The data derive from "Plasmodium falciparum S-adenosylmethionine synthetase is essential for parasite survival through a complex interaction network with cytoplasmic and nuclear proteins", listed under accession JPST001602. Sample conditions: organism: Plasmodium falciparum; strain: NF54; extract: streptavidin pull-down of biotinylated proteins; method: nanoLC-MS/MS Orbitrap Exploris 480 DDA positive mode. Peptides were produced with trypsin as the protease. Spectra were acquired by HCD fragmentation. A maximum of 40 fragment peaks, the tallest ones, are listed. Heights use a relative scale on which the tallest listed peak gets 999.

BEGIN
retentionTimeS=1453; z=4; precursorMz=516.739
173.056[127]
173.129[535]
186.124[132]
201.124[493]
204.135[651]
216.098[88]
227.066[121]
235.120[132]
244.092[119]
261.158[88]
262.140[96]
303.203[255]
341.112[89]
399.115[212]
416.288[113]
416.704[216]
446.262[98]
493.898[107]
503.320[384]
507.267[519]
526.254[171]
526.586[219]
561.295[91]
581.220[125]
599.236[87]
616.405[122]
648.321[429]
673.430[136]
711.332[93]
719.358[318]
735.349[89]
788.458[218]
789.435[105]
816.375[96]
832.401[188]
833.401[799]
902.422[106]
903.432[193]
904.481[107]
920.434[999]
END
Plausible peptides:
1. N[Deamidated]GSIDPHEIMHPSGC[Carbamidomethyl]GINK, probability 85%
PTMs: deamidation on N1 and carbamidomethylation on C15; Molecular formula: C85H134N26O30S2; Theoretical neutral mass: 2062.9201 Da; Share of listed intensity explained: 18%; Bond coverage: 7 of 18; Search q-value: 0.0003
Annotated peaks:
- y2, 261.158
- y6, 648.321
- y7, 735.349
- y8, 832.401
- y8^2, 416.704
- y13^3, 493.898
- y14^3, 526.254
- b2, 173.056
- y14^3 M+1, 526.586